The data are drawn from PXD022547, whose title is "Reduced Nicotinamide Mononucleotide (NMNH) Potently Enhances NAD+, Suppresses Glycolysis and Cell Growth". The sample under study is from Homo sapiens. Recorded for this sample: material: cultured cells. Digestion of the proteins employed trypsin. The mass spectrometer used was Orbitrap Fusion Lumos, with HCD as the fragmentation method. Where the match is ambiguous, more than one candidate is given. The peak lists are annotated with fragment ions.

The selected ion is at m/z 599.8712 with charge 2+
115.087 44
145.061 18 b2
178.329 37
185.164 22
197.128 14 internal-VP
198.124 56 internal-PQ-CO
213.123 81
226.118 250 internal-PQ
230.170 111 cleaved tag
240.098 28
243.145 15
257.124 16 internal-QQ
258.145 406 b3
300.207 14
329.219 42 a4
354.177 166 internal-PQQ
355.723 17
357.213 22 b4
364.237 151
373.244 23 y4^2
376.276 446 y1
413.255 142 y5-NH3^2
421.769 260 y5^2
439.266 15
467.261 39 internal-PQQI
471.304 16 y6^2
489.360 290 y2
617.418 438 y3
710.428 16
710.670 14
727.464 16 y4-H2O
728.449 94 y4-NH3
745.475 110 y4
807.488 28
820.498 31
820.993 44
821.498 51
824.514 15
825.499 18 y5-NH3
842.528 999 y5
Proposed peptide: SGLVPQQIK(+229.16)
Reliability: high, 99%
Other candidates: nothing close
Calculated monoisotopic mass: 1197.7284 Da
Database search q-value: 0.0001
Protein match: Vigilin (HDLBP, Q00341)
Residues: 17-25
Precursor neutral mass: 1197.728 Da